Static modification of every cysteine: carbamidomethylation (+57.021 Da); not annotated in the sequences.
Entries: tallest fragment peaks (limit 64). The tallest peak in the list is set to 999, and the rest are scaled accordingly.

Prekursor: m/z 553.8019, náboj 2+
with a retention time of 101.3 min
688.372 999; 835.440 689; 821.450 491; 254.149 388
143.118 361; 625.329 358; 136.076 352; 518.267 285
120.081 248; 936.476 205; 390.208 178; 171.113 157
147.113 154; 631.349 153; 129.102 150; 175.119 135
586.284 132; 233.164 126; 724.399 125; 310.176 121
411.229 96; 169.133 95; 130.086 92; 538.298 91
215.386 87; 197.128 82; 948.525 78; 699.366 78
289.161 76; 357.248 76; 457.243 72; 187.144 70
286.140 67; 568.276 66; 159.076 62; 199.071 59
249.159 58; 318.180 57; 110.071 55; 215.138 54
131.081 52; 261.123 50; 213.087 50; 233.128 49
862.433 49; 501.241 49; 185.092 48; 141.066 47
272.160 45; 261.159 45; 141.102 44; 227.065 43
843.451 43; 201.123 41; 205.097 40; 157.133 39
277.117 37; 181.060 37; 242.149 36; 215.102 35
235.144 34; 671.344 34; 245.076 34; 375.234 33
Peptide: GTIFGLQTGGR
Confidence: near certain, 99%
Mods: none | Theoretical neutral mass: 1105.5880 Da | Precursor mass error: +1.1 ppm
Ion assignments:
688.37,y7
835.44,y8
254.15,b3-H2O
143.12,internal GL-CO
518.27,y5
120.08,imm(F)
390.21,y4
171.11,internal GL
631.35,y6
175.12,y1
233.16,internal IF-CO
197.13,internal TI-H2O
948.53,y9
289.16,y3
187.14,internal TI-CO
159.08,b2
318.18,internal IFG
215.14,internal TI
131.08,a2
501.24,y5-NH3
141.07,b2-H2O
272.16,b3
261.16,internal IF
205.10,internal FG
242.15,internal LQ
671.34,y7-NH3
Likely co-fragmented peptide: EDYLEFYK, charge 2, m/z 553.76; its peaks: y1 147.11, b2 245.08, y2 310.18, y3 457.24, y4 586.28, y5 699.37, y6 862.43

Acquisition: Conditions of this sample: organism: microbial mat metagenome (Epsilon- and Gammaproteobacteria); material: filamentous microbial biofilm; setting: shallow-water marine gas vent, about 3 m depth; extract: total protein, Laemmli buffer and urea, in-gel trypsin digest; method: label-free nanoLC-MS/MS, C18, Q Exactive HF, data-dependent acquisition. Digestion: trypsin.